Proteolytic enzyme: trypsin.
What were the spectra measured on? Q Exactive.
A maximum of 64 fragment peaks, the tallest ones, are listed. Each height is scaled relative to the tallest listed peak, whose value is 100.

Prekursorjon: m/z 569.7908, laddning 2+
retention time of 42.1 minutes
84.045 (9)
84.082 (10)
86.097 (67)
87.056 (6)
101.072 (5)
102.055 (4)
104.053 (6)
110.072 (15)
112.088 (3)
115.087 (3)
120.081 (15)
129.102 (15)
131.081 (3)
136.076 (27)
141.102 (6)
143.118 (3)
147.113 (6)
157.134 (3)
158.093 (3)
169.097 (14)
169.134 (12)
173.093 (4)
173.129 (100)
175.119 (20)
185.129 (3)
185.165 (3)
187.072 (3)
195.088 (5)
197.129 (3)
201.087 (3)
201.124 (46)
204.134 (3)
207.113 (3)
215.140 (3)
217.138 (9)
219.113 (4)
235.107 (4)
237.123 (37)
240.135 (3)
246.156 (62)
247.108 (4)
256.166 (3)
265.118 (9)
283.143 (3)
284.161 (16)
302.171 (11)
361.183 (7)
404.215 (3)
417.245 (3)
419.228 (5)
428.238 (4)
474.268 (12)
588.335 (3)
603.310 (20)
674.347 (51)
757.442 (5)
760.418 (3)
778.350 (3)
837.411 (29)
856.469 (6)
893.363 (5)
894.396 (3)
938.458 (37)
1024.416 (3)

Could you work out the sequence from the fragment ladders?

At charge 2+, a precursor m/z of 569.7908 gives a neutral mass of 1137.567 Da.

y series read C-terminus first; origin at water plus a proton (19.018):
y1 175.119: +156.101 = R
y2 246.156: +71.037 = A
y3 361.183: +115.027 = D
y4 474.268: +113.085 = L/I
y5 603.310: +129.042 = E
y6 674.347: +71.037 = A
y7 837.411: +163.064 = Y
y8 938.458: +101.047 = T
Gap from the last y ion to MH+: 200.12 = a gap that fits L/I + S, or T + V (order open)

b series, read from the N-terminus, starting from a proton (1.007):
b2 201.124: +200.117 = a gap that fits L/I + S, or T + V (order open)
b3 302.171: +101.047 = T

Reading, N- to C-terminus: [gap 200.117]TYAELDAR (unresolved stretches are given as masses). I and L are not distinguished.

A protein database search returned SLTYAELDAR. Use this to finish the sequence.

200.117 Da is SL, whose residues add up to 200.116.
Calculated mass 1137.567 Da; observed 1137.567 Da.

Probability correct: 99%
Peak labels: a2 at 173.129, immonium L/I at 86.097, y2 at 246.156, y6 at 674.347, b2 at 201.124, y8 at 938.458, int. TY-CO at 237.123, y7 at 837.411, immonium Y at 136.076, y1 at 175.119, y5 at 603.310, b3-H2O at 284.161, y4 at 474.268, b3 at 302.171, immonium E-H2O at 84.045, int. TY at 265.118, y3 at 361.183, immonium E at 102.055, int. YA at 235.107, int. AE-CO at 173.093, int. TY-H2O at 247.108, int. YA-CO at 207.113, immonium R-NH3 at 112.088, int. LT at 215.140, int. AE at 201.087, int. LT-H2O at 197.129, y1-NH3 at 158.093, int. DA at 187.072